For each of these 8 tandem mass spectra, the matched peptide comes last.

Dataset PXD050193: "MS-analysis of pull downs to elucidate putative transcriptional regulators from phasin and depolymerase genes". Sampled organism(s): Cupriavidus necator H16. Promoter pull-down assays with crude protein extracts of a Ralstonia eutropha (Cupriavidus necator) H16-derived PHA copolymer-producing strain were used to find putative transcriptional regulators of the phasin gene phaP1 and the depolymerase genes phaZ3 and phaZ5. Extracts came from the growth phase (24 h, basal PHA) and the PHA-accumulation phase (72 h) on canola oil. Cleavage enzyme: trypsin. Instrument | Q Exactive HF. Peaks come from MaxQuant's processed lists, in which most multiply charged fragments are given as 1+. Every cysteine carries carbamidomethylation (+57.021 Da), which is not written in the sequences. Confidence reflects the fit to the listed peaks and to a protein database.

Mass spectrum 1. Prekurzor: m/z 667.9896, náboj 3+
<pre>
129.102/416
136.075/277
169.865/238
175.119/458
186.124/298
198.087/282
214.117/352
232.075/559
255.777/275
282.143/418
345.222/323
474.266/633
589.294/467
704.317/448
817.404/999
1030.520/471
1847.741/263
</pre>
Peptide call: ACGVDAPTTVNVLDDEGIR (90%)
Calculated monoisotopic mass: 2000.9473 Da; Bonds covered: 8 of 18; Stretches of unproven order: A1-C2, G3-V10, N11-V12, G17-I18
Interpreted peaks: 175.12 (y1), 186.12 (internal VN-CO), 214.12 (internal VN), 232.08 (b2), 345.22 (y3), 474.27 (y4), 589.29 (y5), 704.32 (y6), 817.40 (y7), 1030.52 (y9)

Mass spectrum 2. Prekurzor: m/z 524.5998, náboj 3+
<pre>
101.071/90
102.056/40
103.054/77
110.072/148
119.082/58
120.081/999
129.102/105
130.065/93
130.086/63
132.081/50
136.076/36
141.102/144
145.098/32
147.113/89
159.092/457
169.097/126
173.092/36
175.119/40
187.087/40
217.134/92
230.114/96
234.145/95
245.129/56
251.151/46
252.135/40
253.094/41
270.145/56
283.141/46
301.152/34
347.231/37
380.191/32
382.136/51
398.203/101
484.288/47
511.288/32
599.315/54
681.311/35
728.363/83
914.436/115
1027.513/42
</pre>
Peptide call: FPATQLWEDHLSK (99%)
Calculated monoisotopic mass: 1570.7780 Da; Bonds covered: 9 of 12; Protein match: Cytochrome b (qcrB, Q0K6A6); Protein's organism: Cupriavidus necator; Stretches of unproven order: F1-P2, A3-Q5
Interpreted peaks: 101.07 (Imm-Q), 102.06 (Imm-E), 110.07 (Imm-H), 120.08 (Imm-F), 129.10 (y1-H2O), 130.09 (y1-NH3), 141.10 (internal PA-CO), 145.10 (internal AT-CO), 147.11 (y1), 159.09 (Imm-W), 169.10 (internal PA), 173.09 (internal AT), 217.13 (a2), 230.11 (internal TQ), 234.15 (y2), 245.13 (b2), 251.15 (internal HL), 252.14 (internal PAT-H2O), 253.09 (internal DH), 270.15 (internal PAT), 283.14 (internal ATQ-H2O), 301.15 (internal ATQ), 347.23 (y3), 382.14 (internal EDH), 398.20 (internal PATQ), 484.29 (y4), 511.29 (internal PATQL), 599.32 (y5), 728.36 (y6), 914.44 (y7), 1027.51 (y8)

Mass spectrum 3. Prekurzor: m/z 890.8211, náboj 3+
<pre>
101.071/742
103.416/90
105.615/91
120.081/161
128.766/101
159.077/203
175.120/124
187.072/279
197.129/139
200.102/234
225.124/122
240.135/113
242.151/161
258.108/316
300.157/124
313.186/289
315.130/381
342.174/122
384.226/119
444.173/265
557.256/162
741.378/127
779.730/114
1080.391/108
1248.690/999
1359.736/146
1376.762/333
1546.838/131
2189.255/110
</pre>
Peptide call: DAQELLAIQAAAVQPVAEKTLAYTR (90%)
Calculated monoisotopic mass: 2669.4388 Da; Bonds covered: 8 of 24; Protein match: Phasin (phaP1, Q0KBV4); Protein's organism: Cupriavidus necator; Stretches of unproven order: D1-A2, L6-A7, I8-V13, P15-T24
Interpreted peaks: 101.07 (Imm-Q), 159.08 (a2), 175.12 (y1), 187.07 (b2), 197.13 (internal PV), 200.10 (internal AQ), 242.15 (internal IQ), 258.11 (internal QE), 300.16 (internal VAE), 313.19 (internal AIQ), 315.13 (b3), 342.17 (internal QAAA), 384.23 (internal AIQA), 444.17 (b4), 557.26 (b5), 741.38 (b7), 1248.69 (y11), 1359.74 (y12-NH3), 1376.76 (y12)

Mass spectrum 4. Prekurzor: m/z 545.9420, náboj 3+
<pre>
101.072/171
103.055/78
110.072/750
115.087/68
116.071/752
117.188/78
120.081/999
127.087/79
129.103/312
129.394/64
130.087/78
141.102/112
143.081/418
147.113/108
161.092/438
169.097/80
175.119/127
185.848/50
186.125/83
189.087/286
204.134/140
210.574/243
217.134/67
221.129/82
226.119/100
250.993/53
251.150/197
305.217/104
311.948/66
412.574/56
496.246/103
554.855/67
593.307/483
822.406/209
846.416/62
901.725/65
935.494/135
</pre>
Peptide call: STFDLHLTQPGTYR (90%)
Calculated monoisotopic mass: 1634.8053 Da; Bonds covered: 6 of 13; Protein match: ABC-type transporter, periplasmic component (H16_B2502, Q0JY90); Protein's organism: Cupriavidus necator; Stretches of unproven order: S1-T2, F3-H6, T8-Q9, G11-Y13
Interpreted peaks: 101.07 (Imm-Q), 110.07 (Imm-H), 120.08 (Imm-F), 161.09 (a2), 175.12 (y1), 189.09 (b2), 226.12 (internal QP), 251.15 (internal LH), 496.25 (y4), 593.31 (y5), 822.41 (y7), 935.49 (y8)

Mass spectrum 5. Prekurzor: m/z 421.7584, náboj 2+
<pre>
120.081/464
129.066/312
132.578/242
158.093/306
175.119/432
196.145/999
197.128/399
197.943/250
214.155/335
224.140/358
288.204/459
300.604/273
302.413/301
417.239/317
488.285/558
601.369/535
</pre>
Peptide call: QLLAELR (99%)
Calculated monoisotopic mass: 841.5022 Da; Bonds covered: 4 of 6; Stretches of unproven order: Q1-L2, A4-E5
Interpreted peaks: 158.09 (y1-NH3), 175.12 (y1), 214.16 (a2), 224.14 (b2-H2O), 288.20 (y2), 488.29 (y4), 601.37 (y5)

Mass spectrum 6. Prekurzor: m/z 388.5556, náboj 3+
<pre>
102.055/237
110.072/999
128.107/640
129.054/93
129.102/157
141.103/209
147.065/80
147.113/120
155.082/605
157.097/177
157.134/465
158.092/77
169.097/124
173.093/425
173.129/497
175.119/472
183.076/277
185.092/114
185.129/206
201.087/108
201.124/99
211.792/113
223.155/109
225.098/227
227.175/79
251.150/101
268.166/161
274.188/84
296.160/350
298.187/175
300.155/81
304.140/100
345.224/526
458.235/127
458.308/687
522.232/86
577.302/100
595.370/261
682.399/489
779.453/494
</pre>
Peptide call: EALAPSHLAVR (99%)
Calculated monoisotopic mass: 1162.6459 Da; Bonds covered: 8 of 10; Protein match: BolA family transcriptional regulator (H16_A1515, Q0KBH4); Protein's organism: Cupriavidus necator; Stretches of unproven order: E1-A2, L3-A4
Interpreted peaks: 102.06 (a1), 110.07 (Imm-H), 141.10 (internal AP-CO), 157.10 (internal PS-CO), 157.13 (internal AL-CO), 158.09 (y1-NH3), 169.10 (internal AP), 173.09 (a2), 175.12 (y1), 183.08 (b2-H2O), 185.09 (internal PS), 185.13 (internal AL), 201.09 (b2), 223.16 (internal HL-CO), 225.10 (internal SH), 251.15 (internal HL), 274.19 (y2), 296.16 (b3-H2O), 298.19 (y5²⁺), 345.22 (y3), 458.31 (y4), 595.37 (y5), 682.40 (y6), 779.45 (y7)

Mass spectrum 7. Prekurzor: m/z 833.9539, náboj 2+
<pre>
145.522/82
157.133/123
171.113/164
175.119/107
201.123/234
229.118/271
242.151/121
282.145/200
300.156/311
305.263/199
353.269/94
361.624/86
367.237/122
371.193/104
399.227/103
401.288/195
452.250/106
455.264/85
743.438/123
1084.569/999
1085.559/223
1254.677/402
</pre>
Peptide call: EVAIGLPEDQVDLLR (99%)
Calculated monoisotopic mass: 1665.8938 Da; Bonds covered: 7 of 14; Stretches of unproven order: E1-V2, G5-L6, P7-D9, Q10-D12
Interpreted peaks: 171.11 (internal VA), 175.12 (y1), 201.12 (a2), 229.12 (b2), 242.15 (internal AIG), 282.15 (b3-H2O), 300.16 (b3), 401.29 (y3), 452.25 (b5-H2O), 743.44 (y6), 1084.57 (y9), 1254.68 (y11)

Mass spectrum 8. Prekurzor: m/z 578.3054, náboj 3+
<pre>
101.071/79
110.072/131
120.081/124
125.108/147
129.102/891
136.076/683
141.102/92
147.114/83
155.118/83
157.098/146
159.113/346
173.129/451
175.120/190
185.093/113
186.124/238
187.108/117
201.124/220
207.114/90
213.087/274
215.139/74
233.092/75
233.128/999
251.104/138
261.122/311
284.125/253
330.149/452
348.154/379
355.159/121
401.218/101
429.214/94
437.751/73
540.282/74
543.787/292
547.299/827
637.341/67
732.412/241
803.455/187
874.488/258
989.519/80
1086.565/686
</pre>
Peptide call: LSPYSVPDAAGKPQFR (99%)
Calculated monoisotopic mass: 1731.8944 Da; Bonds covered: 8 of 15; Protein match: LysR family transcriptional regulator (H16_A0470, Q0KEF1); Protein's organism: Cupriavidus necator; Stretches of unproven order: L1-S2, P3-V6, G11-K12, P13-F15
Interpreted peaks: 101.07 (Imm-Q), 120.08 (Imm-F), 136.08 (Imm-Y), 157.10 (internal SP-CO), 159.11 (internal SV-CO), 173.13 (a2), 175.12 (y1), 185.09 (internal SP), 186.12 (internal GK), 187.11 (internal SV), 201.12 (b2), 213.09 (internal PD), 233.09 (internal YS-H2O), 233.13 (internal PY-CO), 251.10 (internal YS), 261.12 (internal PY), 284.13 (internal PDA), 348.15 (internal SPY), 355.16 (internal PDAA), 437.75 (y8²⁺), 540.28 (internal PDAAGK), 543.79 (y10²⁺), 547.30 (y4), 732.41 (y6), 803.46 (y7), 874.49 (y8), 989.52 (y9), 1086.57 (y10)